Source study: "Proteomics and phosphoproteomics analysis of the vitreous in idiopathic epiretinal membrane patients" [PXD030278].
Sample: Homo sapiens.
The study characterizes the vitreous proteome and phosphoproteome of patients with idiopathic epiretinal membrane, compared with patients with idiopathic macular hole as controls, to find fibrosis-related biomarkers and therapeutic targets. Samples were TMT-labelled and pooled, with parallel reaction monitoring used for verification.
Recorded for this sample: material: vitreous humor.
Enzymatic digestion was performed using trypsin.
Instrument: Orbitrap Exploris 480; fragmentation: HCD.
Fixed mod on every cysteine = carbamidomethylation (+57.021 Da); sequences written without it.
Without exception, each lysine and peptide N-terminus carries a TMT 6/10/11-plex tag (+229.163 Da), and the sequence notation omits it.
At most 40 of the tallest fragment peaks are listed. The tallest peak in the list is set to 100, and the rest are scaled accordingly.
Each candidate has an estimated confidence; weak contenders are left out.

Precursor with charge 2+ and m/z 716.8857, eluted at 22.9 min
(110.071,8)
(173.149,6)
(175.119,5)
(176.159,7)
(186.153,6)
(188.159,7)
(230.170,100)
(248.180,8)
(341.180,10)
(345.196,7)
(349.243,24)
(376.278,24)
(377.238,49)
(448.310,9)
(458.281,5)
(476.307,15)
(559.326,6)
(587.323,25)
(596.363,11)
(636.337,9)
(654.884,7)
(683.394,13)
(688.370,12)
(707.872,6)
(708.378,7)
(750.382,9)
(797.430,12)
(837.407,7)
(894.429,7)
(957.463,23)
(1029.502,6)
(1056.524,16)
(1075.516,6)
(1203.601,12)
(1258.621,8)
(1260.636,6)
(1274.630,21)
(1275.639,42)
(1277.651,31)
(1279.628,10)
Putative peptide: FVCNSGYK - 0.99
Monoisotopic mass: 1431.7586 Da | Error: -1.2 ppm | Share of listed intensity explained: 57% | Protein: Complement factor H (CFH, P08603)
Ion assignments:
mz,ion
376.28,y1
596.36,y3
683.39,y4
797.43,y5
957.46,y6
1056.52,y7
377.24,b1
476.31,b2
636.34,b3
750.38,b4
837.41,b5
894.43,b6
349.24,a1
448.31,a2
707.87,parent-18^2
708.38,parent-17^2
230.17,cleaved tag